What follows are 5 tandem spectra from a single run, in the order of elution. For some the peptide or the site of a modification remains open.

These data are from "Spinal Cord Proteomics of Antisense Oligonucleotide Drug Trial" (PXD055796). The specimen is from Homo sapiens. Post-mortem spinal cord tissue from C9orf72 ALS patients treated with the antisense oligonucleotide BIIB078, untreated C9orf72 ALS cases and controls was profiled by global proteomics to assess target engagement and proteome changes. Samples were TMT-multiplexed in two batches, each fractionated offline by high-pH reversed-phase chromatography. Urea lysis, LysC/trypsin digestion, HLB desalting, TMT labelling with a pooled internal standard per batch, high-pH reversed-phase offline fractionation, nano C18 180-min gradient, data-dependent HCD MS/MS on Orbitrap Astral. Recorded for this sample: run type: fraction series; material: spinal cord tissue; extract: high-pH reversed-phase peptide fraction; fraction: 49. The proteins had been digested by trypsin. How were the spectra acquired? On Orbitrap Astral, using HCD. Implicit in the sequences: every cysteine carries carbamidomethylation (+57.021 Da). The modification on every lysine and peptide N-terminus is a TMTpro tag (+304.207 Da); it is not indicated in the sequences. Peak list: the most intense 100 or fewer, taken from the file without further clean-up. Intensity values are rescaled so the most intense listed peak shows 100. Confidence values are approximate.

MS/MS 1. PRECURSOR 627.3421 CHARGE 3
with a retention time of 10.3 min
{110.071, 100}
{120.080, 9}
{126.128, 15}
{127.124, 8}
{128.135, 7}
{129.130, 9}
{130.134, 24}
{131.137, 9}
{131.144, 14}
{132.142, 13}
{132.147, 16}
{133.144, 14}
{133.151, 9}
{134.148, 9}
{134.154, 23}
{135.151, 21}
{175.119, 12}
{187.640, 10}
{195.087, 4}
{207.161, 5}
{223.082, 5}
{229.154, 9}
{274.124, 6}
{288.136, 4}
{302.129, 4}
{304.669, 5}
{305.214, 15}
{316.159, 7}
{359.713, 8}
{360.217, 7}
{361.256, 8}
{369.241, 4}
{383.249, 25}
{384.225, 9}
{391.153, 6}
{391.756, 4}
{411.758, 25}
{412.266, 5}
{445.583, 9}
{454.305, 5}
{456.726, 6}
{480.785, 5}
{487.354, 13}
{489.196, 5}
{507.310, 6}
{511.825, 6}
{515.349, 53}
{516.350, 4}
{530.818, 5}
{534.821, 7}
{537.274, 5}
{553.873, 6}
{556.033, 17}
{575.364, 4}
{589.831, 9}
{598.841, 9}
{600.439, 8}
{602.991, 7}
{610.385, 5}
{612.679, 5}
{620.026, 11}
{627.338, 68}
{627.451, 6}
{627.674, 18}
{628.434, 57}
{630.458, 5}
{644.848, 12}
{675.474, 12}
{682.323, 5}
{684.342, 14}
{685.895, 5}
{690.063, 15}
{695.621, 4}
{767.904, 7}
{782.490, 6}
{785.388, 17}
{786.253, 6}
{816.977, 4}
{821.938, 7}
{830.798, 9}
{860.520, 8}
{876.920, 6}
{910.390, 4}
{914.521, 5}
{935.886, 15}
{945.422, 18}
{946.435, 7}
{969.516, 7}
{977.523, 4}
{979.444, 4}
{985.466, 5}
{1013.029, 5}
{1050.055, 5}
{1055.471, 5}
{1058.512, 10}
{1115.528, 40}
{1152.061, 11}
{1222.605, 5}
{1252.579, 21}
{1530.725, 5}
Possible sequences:
#1 PILHGLCTFGFSAR, secure
Modified residues: only the fixed ones; Neutral mass: 1879.004 Da
Assigned peaks: 110.071 is imm. H, 120.080 is imm. F, 126.128 is reporter ion, 127.124 is reporter ion, 128.135 is reporter ion, 129.130 is reporter ion, 130.134 is reporter ion, 131.137 is reporter ion, 131.144 is reporter ion, 132.142 is reporter ion, 132.147 is reporter ion, 133.144 is reporter ion, 133.151 is reporter ion, 134.148 is reporter ion, 134.154 is reporter ion, 135.151 is reporter ion, 175.119 is y1, 195.087 is internal-HG, 305.214 is whole tag, 316.159 is y3-NH3, 383.249 is b4 2+, 411.758 is b5 2+, 487.354 is a2, 515.349 is b2, 516.350 is b2 isotope, 537.274 is y5, 589.831 is b8-H2O 2+, 598.841 is b8 2+, 600.439 is a3, 627.338 is prec 3+, 627.674 is prec 3+ isotope, 684.342 is y6, 785.388 is y7, 945.422 is y8, 1058.512 is y9, 1115.528 is y10, 1252.579 is y11

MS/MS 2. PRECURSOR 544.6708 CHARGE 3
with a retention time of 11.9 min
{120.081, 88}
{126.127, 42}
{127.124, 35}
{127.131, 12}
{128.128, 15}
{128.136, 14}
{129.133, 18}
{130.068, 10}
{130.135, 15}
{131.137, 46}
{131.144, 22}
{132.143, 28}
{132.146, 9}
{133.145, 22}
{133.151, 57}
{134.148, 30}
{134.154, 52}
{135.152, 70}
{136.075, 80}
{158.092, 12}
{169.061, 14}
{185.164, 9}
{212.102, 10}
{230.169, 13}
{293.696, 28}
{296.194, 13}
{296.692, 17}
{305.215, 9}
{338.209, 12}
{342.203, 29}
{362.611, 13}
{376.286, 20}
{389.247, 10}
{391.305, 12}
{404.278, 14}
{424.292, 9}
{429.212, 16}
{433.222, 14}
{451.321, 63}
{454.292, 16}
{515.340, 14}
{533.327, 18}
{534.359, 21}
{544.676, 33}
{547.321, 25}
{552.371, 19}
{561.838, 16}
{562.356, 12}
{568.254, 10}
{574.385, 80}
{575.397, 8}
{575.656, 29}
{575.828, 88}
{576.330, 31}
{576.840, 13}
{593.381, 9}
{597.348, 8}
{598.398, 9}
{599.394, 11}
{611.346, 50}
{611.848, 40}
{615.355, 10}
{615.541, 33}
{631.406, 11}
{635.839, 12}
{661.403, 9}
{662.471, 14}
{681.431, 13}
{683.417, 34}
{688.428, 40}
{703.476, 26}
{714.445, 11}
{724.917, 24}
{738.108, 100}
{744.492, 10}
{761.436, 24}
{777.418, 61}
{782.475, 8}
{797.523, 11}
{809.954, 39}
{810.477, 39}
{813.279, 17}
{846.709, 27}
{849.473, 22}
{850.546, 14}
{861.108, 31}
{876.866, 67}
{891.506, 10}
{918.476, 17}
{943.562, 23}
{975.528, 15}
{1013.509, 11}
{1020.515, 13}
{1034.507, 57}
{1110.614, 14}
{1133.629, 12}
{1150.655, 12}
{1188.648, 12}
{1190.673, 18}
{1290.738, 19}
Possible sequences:
#1 VLGIYTFT[Dehydrated]K, uncertain
#2 VLGIYT[Dehydrated]FTK, outside chance
Neutral mass: 1630.991 Da
Assigned peaks under the best match: 120.081 is imm. F, 126.127 is reporter ion, 127.124 is reporter ion, 127.131 is reporter ion, 128.128 is reporter ion, 128.136 is reporter ion, 129.133 is reporter ion, 130.135 is reporter ion, 131.137 is reporter ion, 131.144 is reporter ion, 132.143 is reporter ion, 132.146 is reporter ion, 133.145 is reporter ion, 133.151 is reporter ion, 134.148 is reporter ion, 134.154 is reporter ion, 135.152 is reporter ion, 136.075 is imm. Y, 305.215 is whole tag, 376.286 is a1, 404.278 is b1, 451.321 is y1, 534.359 is y2, 544.676 is prec 3+, 574.385 is b3, 681.431 is y3, 782.475 is y4, 850.546 is b5

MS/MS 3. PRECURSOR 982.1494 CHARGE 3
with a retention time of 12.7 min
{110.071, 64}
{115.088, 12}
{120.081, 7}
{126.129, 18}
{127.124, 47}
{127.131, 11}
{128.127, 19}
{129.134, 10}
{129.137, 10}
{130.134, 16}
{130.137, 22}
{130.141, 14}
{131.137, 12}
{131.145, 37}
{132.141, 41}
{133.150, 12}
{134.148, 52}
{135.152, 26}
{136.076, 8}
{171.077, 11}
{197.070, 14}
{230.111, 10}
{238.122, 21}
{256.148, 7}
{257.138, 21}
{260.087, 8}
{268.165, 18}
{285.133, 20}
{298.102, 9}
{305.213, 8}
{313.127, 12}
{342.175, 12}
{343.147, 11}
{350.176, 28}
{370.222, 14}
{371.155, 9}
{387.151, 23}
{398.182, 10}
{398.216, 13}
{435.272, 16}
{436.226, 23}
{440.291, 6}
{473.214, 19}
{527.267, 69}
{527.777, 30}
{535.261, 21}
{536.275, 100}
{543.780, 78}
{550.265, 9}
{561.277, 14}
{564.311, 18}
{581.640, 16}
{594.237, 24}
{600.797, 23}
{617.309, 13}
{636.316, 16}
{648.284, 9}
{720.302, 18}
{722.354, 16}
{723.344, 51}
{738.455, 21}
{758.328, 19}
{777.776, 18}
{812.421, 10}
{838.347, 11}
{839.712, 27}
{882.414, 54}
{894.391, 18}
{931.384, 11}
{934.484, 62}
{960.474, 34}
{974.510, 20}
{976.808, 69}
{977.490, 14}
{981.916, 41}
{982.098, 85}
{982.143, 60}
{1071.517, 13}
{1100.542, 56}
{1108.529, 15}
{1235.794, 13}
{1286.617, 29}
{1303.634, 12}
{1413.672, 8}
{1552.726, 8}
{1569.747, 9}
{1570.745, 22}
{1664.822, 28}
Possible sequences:
#1 DSESPRHFIPADYLESTEEFIR selected as M+2, uncertain
Neutral mass: 2943.426 Da (M+2 peak)
Assigned peaks: 110.071 is imm. H, 120.081 is imm. F, 126.129 is reporter ion, 127.124 is reporter ion, 127.131 is reporter ion, 128.127 is reporter ion, 129.134 is reporter ion, 129.137 is reporter ion, 130.134 is reporter ion, 130.137 is reporter ion, 130.141 is reporter ion, 131.137 is reporter ion, 131.145 is reporter ion, 132.141 is reporter ion, 133.150 is reporter ion, 134.148 is reporter ion, 135.152 is reporter ion, 136.076 is imm. Y, 305.213 is whole tag, 435.272 is y3, 564.311 is y4, 636.316 is b3, 723.344 is b4, 1286.617 is y10, 1552.726 is y13-NH3, 1569.747 is y13, 1570.745 is y13 isotope, 1664.822 is y14-H2O

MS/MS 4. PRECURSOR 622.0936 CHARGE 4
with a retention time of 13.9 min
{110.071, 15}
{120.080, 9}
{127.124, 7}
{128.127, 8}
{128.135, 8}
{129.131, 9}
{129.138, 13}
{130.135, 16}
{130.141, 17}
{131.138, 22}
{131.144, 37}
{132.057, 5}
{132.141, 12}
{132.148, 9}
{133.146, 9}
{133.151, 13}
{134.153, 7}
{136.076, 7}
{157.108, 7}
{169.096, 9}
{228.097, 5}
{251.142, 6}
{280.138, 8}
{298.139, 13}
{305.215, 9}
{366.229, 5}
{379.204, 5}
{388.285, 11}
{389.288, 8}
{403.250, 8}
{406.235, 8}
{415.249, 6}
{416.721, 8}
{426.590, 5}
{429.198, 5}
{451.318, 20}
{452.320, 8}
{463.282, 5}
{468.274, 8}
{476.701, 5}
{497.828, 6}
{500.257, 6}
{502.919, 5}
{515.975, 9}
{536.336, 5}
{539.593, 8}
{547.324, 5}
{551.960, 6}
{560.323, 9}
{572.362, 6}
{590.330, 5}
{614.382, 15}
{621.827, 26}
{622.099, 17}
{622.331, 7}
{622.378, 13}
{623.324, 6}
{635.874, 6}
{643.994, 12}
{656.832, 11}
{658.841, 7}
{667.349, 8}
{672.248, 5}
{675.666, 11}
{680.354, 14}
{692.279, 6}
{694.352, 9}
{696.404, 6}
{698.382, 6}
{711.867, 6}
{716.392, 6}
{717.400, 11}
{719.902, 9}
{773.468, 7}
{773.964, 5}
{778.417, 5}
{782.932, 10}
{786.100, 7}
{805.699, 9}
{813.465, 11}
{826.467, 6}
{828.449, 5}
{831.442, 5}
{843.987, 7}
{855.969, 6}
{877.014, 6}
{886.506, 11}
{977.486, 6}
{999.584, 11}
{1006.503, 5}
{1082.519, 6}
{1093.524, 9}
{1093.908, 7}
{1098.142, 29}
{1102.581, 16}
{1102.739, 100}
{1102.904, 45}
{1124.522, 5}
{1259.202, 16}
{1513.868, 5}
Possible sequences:
#1 YFTLGLPTGSTPLGCYK selected as M+2, probable
Modified residues: only the fixed ones; Neutral mass: 2484.345 Da (M+2 peak)
Assigned peaks: 120.080 is imm. F, 127.124 is reporter ion, 128.127 is reporter ion, 128.135 is reporter ion, 129.131 is reporter ion, 129.138 is reporter ion, 130.135 is reporter ion, 130.141 is reporter ion, 131.138 is reporter ion, 131.144 is reporter ion, 132.141 is reporter ion, 132.148 is reporter ion, 133.146 is reporter ion, 133.151 is reporter ion, 134.153 is reporter ion, 136.076 is imm. Y, 305.215 is whole tag, 451.318 is y1, 452.320 is y1 isotope, 468.274 is b1, 614.382 is y2, 694.352 is y10 2+, 698.382 is b3-H2O, 716.392 is b3, 717.400 is b3 isotope, 828.449 is prec 3+, 831.442 is y4, 886.506 is b5, 999.584 is b6

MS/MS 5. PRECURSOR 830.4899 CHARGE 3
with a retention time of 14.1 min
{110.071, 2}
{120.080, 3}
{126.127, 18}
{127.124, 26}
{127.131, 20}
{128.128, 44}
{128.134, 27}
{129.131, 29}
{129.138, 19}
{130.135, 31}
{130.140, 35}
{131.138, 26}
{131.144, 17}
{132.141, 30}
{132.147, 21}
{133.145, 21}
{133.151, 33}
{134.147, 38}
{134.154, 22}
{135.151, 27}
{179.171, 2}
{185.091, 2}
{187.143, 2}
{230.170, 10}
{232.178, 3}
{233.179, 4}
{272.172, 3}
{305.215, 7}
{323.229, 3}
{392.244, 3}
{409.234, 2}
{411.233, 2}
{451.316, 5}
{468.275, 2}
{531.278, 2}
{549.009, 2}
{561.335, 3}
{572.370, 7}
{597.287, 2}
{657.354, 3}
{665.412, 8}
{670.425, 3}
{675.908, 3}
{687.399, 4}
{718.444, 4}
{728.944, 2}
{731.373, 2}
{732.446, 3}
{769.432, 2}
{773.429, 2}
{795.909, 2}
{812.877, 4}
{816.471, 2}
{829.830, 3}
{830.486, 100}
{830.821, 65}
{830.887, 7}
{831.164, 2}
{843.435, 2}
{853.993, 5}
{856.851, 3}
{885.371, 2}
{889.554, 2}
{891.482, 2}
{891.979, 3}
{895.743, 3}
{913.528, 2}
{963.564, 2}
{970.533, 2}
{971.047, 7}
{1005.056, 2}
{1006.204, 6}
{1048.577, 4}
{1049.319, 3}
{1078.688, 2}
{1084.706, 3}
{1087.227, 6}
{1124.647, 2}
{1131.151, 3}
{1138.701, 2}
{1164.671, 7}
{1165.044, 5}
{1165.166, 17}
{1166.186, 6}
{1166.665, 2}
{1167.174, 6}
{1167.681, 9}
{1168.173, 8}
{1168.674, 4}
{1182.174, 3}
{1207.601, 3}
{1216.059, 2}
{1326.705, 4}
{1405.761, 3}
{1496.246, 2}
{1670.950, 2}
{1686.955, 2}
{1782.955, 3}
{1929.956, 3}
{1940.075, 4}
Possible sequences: not identified
Neutral mass: 2488.448 Da